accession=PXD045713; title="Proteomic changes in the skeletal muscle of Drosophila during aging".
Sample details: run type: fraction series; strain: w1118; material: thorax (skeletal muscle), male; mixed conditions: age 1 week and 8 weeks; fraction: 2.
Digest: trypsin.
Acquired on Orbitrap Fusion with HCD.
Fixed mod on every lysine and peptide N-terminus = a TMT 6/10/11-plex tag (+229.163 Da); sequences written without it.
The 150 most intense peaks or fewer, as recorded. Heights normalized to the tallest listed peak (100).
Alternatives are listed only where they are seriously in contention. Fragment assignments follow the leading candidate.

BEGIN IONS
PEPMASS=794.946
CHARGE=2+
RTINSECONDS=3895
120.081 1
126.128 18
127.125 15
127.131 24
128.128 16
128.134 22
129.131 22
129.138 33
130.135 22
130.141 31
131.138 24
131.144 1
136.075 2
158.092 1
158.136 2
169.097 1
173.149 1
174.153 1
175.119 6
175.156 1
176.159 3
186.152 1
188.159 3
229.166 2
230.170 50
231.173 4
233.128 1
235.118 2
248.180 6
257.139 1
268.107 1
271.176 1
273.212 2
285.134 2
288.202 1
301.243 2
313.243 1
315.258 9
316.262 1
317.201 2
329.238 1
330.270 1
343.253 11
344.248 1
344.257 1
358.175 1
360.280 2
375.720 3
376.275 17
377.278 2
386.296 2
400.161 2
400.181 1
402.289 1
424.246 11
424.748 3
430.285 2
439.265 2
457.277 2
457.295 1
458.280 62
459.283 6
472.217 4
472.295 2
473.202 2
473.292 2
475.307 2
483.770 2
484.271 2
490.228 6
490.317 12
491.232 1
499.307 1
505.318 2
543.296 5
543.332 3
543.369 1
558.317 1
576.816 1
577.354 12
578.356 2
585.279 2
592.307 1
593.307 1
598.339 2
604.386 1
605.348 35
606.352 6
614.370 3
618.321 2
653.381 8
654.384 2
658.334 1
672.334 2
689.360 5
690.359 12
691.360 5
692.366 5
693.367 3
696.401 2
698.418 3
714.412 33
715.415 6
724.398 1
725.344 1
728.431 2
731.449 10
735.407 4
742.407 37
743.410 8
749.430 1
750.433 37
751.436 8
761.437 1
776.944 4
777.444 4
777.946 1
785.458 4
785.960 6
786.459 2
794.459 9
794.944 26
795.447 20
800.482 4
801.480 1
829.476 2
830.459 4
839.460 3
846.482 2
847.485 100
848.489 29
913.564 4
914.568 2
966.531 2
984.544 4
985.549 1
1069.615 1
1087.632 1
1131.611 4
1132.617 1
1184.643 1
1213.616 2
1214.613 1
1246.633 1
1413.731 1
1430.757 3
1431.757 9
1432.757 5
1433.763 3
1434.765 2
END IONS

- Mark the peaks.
  376.275  y1 +K
490.317  y2 +N
653.381  y3 +Y
750.433  y4 +P
375.720  y4^2+
847.485  y5 +P
424.246  y5^2+
984.544  y6 +H
1131.611  y7 +F
1246.633  y8 +D
343.253  b1 +L
458.280  b2 +D
605.348  b3 +F
742.407  b4 +H
839.460  b5 +P
1213.616  b8 +PYN
473.292  y2-17
830.459  y5-17
724.398  b4-18
315.258  a1
430.285  a2
577.354  a3
714.412  a4
794.944  parent^2+
235.118  int HP
257.139  int FH-28
285.134  int FH
358.175  int PPY
400.161  int DFH
472.217  int PPYN
120.081  imm F
136.075  imm Y
230.170  whole tag
126.128  reporter ion
127.125  reporter ion
127.131  reporter ion
128.128  reporter ion
128.134  reporter ion
129.131  reporter ion
129.138  reporter ion
130.135  reporter ion
130.141  reporter ion
131.138  reporter ion
131.144  reporter ion
231.173  whole tag isotope
316.262  a1 isotope
344.257  b1 isotope
377.278  y1 isotope
424.748  y5^2+ isotope
459.283  b2 isotope
578.356  a3 isotope
606.352  b3 isotope
654.384  y3 isotope
715.415  a4 isotope
743.410  b4 isotope
751.436  y4 isotope
795.447  parent^2+ isotope
848.489  y5 isotope
985.549  y6 isotope
1132.617  y7 isotope
1214.613  b8 isotope

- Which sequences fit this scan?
  LDFHPPYNK (0.99)